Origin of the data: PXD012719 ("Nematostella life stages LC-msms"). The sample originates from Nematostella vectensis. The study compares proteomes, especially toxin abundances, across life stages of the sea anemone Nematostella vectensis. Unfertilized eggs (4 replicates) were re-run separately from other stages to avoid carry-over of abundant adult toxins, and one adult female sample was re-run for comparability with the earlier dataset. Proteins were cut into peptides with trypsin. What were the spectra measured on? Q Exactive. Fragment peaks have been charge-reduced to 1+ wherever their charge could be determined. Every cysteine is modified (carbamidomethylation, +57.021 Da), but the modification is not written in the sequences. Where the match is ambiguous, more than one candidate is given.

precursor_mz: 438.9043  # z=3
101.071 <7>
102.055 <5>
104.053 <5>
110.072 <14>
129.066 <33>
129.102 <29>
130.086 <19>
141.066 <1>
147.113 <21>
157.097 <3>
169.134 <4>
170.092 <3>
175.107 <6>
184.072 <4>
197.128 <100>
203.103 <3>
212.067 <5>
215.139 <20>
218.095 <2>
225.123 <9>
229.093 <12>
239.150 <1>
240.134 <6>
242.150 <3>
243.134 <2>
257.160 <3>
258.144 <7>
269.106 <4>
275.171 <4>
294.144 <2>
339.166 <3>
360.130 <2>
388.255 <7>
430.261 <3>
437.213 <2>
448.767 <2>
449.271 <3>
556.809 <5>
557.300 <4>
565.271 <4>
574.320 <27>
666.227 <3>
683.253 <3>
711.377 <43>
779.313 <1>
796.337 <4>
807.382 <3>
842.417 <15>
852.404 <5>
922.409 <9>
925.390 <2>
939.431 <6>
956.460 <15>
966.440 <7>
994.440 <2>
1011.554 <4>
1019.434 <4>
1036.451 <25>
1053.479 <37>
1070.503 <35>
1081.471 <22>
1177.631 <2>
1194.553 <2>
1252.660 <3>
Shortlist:
1) TTTDLETHLRK (90%)
Mods: none | Calculated mass: 1313.6939 Da | Error: -2.2 ppm | Intensity explained: 17%
Fragment assignments: 147.11 -> y1; 448.77 -> y7^2; 1011.55 -> y8; 556.81 -> y9^2; 203.10 -> b2; 129.10 -> y1-H2O; 130.09 -> y1-NH3; 175.11 -> a2; 102.06 -> immonium E; 110.07 -> immonium H; 449.27 -> y7^2 iso1